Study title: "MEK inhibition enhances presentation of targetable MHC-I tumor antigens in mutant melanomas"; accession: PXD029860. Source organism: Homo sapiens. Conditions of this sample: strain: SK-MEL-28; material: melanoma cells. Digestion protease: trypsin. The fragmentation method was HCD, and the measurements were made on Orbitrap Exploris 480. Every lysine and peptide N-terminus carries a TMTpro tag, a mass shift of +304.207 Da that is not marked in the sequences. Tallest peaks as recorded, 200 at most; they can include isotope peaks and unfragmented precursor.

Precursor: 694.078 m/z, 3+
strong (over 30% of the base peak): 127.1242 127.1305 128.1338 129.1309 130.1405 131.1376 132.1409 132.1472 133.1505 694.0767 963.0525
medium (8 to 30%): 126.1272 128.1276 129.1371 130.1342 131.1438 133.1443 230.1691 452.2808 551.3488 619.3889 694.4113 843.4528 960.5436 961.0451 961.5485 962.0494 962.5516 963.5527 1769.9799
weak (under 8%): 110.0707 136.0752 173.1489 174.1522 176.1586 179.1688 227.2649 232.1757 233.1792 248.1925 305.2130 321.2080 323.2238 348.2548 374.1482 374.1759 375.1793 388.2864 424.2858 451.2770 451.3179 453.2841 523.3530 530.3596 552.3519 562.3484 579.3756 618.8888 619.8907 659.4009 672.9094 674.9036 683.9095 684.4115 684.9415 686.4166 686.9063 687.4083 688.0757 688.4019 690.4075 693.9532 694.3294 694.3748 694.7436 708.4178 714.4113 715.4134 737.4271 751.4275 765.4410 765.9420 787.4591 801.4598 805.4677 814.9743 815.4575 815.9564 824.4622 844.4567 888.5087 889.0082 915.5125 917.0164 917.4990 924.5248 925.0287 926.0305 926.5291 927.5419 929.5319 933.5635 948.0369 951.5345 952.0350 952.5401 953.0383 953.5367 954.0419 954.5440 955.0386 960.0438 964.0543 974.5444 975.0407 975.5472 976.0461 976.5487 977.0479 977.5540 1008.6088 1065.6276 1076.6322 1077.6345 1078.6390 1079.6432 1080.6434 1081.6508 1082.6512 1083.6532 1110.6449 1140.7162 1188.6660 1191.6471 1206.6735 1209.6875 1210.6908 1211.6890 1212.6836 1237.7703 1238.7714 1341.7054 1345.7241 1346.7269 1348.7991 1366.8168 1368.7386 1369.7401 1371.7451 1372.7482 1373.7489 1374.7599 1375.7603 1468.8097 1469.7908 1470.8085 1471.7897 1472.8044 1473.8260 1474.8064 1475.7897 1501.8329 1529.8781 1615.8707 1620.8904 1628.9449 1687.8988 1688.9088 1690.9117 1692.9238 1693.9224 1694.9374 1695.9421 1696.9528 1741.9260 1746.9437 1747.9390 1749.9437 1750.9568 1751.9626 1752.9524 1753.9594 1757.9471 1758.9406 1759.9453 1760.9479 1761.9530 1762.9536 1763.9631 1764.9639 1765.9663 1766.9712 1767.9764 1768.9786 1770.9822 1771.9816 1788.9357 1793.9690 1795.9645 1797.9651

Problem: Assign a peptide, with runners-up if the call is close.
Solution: FVYEPKEQK (99%)

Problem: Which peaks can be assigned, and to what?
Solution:
m/z 126.1272: tag reporter
m/z 127.1242: tag reporter
m/z 127.1305: tag reporter
m/z 128.1276: tag reporter
m/z 128.1338: tag reporter
m/z 129.1309: tag reporter
m/z 129.1371: tag reporter
m/z 130.1342: tag reporter
m/z 130.1405: tag reporter
m/z 131.1376: tag reporter
m/z 131.1438: tag reporter
m/z 132.1409: tag reporter
m/z 132.1472: tag reporter
m/z 133.1443: tag reporter
m/z 133.1505: tag reporter
m/z 136.0752: Imm-Y
m/z 305.2130: cleaved tag
m/z 424.2858: a1+
m/z 451.3179: y1+
m/z 452.2808: b1+
m/z 453.2841: b1+ 13C
m/z 523.3530: a2+
m/z 551.3488: b2+
m/z 552.3519: b2+ 13C
m/z 562.3484: y2-NH3+
m/z 579.3756: y2+
m/z 619.3889: y5++
m/z 619.8907: y5++ 13C
m/z 659.4009: int(EPK)
m/z 674.9036: y6-H2O++
m/z 683.9095: y6++
m/z 684.4115: y6++ 13C
m/z 686.4166: a3+
m/z 686.9063: b6++
m/z 687.4083: b6++ 13C
m/z 688.0757: parent-H2O+++
m/z 688.4019: parent-NH3+++
m/z 690.4075: y3-H2O+
m/z 694.0767: parent+++
m/z 694.4113: parent+++ 13C
m/z 694.7436: parent+++ 13C2
m/z 708.4178: y3+
m/z 714.4113: b3+
m/z 715.4134: b3+ 13C
m/z 751.4275: b7++
m/z 765.4410: y7++
m/z 765.9420: y7++ 13C
m/z 787.4591: int(PKEQ)
m/z 814.9743: y8++
m/z 815.4575: b8++
m/z 815.9564: b8++ 13C
m/z 843.4528: b4+
m/z 844.4567: b4+ 13C
m/z 1140.7162: y4+
m/z 1237.7703: y5+
m/z 1238.7714: y5+ 13C
m/z 1348.7991: y6-H2O+
m/z 1366.8168: y6+
m/z 1529.8781: y7+
m/z 1628.9449: y8+

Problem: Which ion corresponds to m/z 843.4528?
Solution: The ion at m/z 843.4528 is b4+, corresponding to the first 4 residues (FVYE), charge 1+.

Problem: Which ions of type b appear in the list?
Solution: b1, b2, b3, b4, b6, b7 and b8.